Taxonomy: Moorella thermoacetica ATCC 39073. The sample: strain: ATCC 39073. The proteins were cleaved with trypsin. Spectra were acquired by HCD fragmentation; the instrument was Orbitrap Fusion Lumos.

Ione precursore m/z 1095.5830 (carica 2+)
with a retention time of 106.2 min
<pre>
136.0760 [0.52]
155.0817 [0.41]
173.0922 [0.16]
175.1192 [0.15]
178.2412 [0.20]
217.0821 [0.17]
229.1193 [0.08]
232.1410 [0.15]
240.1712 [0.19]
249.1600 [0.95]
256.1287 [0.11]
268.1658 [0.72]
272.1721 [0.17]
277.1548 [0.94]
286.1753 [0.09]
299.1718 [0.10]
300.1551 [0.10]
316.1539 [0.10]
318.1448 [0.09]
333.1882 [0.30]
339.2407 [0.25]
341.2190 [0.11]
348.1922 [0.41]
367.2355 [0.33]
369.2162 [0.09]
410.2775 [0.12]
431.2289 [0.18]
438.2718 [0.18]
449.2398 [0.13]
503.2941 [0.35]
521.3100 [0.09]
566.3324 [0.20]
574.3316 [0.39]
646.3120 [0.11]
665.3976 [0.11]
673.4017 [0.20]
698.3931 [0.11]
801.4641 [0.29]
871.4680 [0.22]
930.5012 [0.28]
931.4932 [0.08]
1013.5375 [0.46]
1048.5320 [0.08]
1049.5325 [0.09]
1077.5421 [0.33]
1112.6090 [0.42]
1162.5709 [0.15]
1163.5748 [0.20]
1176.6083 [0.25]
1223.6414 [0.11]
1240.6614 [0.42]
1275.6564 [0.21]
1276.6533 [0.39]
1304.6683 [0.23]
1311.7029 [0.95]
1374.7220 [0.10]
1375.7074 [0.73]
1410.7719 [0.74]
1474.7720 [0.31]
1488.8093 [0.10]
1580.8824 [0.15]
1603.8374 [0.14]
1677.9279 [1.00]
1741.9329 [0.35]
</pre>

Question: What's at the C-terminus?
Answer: R (arginine).

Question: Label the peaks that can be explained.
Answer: y1 +R 175.1192; y2 +G 232.1410; y3 +T 333.1882; y5 +GL 503.2941; y6 +A 574.3316; y7 +V 673.4017; y8 +Q 801.4641; y9 +E 930.5012; y10 +M[Oxidation] 1077.5421; y11 +V 1176.6083; y12 +Q 1304.6683; y13 +A 1375.7074; y14 +V 1474.7720; y17 +PGI 1741.9329; y17^2+ 871.4680; b2 +YL 277.1548; b3 +A 348.1922; b4 +T 449.2398; y10-CH4SO 1013.5375; y11-CH4SO 1112.6090; y12-CH4SO 1240.6614; y13-CH4SO 1311.7029; y14-CH4SO 1410.7719; y16-CH4SO 1580.8824; y17-CH4SO 1677.9279; b4-H2O 431.2289; b7-H2O 698.3931; a2 249.1600; int PG 155.0817; int AT 173.0922; int TPG 256.1287; int PGI 268.1658; int LAT 286.1753; int VAQ 299.1718; int GIVA 341.2190; int PGIV 367.2355; int TPGI 369.2162; int PGIVA 438.2718; int PGIVAQ 566.3324; immonium Y 136.0760

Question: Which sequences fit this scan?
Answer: YLATPGIVAQVM[Oxidation]EQVAGLTGR
Assignment confidence: very strong
Other contenders: n/a

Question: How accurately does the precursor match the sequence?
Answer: Referenced to the computed m/z of 1095.5830, the error is 0.0 ppm.